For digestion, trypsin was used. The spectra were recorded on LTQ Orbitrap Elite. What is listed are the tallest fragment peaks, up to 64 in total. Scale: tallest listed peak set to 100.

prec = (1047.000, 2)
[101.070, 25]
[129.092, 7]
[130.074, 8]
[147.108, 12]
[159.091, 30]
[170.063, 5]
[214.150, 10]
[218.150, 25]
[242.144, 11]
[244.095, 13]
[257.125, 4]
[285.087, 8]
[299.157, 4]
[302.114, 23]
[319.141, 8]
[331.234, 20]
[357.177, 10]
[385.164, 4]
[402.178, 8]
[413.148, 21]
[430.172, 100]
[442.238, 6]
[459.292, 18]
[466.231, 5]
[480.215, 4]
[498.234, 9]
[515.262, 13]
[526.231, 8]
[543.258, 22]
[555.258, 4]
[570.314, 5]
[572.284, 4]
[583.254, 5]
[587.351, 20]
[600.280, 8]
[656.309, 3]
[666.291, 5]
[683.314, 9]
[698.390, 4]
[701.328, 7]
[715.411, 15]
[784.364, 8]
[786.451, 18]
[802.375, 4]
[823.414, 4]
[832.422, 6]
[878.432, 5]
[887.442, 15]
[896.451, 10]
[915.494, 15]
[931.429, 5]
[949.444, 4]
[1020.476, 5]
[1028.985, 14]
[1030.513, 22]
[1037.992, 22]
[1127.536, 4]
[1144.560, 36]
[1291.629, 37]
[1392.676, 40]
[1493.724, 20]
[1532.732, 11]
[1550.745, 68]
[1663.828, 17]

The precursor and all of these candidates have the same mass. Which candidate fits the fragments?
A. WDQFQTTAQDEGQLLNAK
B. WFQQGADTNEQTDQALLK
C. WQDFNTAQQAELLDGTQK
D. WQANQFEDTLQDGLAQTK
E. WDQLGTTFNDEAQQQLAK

The peptide is WDQLGTTFNDEAQQQLAK (E). In terms of matched b and y ions, the counts are 6 for A, 0 for B, 3 for C, 0 for D and 23 for E.

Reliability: 0.99
Fragment ions: imm. Q 101.07; imm. W 159.09; y2 218.15; internal-DQ 244.10; internal-QQ 257.13; b2 302.11; y3 331.23; internal-DQL 357.18; a3 402.18; b3-17 413.15; b3 430.17; y4 459.29; a4 515.26; b4-17 526.23; b4 543.26; a5 572.28; b5-17 583.25; y5 587.35; b5 600.28; b6-18 683.31; y6-17 698.39; b6 701.33; y6 715.41; b7-18 784.36; y7 786.45; b7 802.38; y15-18^2 823.41; y15^2 832.42; y16-18^2 887.44; y16^2 896.45; y8 915.49; b8-18 931.43; b8 949.44; y9 1030.51; p-18^2 1037.99; y10-17 1127.54; y10 1144.56; y11 1291.63; y12 1392.68; y13 1493.72; y14-18 1532.73; y14 1550.75; y15 1663.83